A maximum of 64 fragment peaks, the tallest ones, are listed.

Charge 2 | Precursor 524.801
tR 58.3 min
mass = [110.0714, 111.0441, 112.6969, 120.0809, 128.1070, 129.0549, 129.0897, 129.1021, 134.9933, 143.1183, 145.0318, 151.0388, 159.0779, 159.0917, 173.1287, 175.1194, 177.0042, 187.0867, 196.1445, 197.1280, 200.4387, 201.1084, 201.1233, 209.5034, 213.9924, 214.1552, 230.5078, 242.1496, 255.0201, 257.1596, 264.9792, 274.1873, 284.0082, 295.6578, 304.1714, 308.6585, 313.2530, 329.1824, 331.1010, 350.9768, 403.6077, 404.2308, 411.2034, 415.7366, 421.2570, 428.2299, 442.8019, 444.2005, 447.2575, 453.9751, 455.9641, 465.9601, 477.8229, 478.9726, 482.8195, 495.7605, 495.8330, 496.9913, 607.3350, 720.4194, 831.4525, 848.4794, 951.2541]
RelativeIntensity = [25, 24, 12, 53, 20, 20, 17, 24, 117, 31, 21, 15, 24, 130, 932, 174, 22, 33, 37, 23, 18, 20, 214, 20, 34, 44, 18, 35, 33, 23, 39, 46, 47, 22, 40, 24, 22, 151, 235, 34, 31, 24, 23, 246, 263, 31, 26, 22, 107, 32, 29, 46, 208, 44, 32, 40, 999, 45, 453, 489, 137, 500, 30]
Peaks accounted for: 175.1194 is y1 | 274.1873 is y2 | 421.2570 is y3 | 607.3350 is y4 | 304.1714 is y4++ | 720.4194 is y5 | 848.4794 is y6 | 201.1233 is b2 | 329.1824 is b3 | 257.1596 is y2-NH3 | 404.2308 is y3-NH3 | 295.6578 is y4-NH3++ | 831.4525 is y6-NH3 | 173.1287 is a2 | 214.1552 is int LQ-CO | 242.1496 is int LQ | 428.2299 is int QLW | 120.0809 is immonium F | 159.0917 is immonium W
Best candidate: SLQLWFVR, 99%
Modifications: none
Molecular formula: C51H77N13O11
Monoisotopic mass: 1047.5866 Da
Intensity explained: 56%

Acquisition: The biological source of the sample is Homo sapiens. Tandem mass spectra were obtained by HCD.